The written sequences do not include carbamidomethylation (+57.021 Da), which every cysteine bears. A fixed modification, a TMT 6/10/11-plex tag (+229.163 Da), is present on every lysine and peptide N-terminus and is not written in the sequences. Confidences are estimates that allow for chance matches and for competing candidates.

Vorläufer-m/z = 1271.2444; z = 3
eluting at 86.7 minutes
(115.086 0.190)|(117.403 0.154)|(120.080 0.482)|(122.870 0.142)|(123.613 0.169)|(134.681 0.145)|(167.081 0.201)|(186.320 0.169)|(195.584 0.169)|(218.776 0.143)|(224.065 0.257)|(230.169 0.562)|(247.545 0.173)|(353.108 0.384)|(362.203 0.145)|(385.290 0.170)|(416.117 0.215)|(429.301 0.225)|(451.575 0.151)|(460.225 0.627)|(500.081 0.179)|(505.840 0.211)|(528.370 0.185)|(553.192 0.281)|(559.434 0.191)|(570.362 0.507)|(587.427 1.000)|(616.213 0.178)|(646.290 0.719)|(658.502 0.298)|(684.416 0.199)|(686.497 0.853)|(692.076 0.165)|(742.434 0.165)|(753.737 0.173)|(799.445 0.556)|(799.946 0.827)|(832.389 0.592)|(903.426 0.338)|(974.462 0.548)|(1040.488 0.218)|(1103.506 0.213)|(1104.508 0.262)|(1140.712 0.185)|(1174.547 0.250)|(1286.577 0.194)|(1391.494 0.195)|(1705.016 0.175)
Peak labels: 587.427 = b1; 686.497 = b2; 799.946 = b10(2+) M+1; 646.290 = y8; 460.225 = y6; 832.389 = y10; 230.169 = whole tag; 799.445 = b10(2+); 974.462 = y12; 570.362 = b6(2+); 120.080 = imm(F); 903.426 = y11; 658.502 = a2; 1104.508 = y13 M+1; 1174.547 = y14; 1103.506 = y13; 505.840 = b5(2+); 684.416 = b8(2+); 559.434 = a1
Peptide call: KVPVQEIDDDFFPS[Phospho]S[Phospho]GEEAEAASVGEGGGGGR
Conf.: highly likely, 90%
Modified residues: phosphorylation on S14 and phosphorylation on S15
Molecular formula: C151[13C]8H247N39[15N]2O63P2
Monoisotopic mass: 3810.7069 Da
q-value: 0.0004
Observed mass: 3810.711 Da

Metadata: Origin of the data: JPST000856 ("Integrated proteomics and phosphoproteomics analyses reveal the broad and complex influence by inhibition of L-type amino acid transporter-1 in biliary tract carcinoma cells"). Taxonomy: Homo sapiens. Sample conditions: strain: KKU-100; material: biliary tract cancer cells; extract: IMAC phosphopeptide enrichment. Cleaved with trypsin. Instrument = Q Exactive.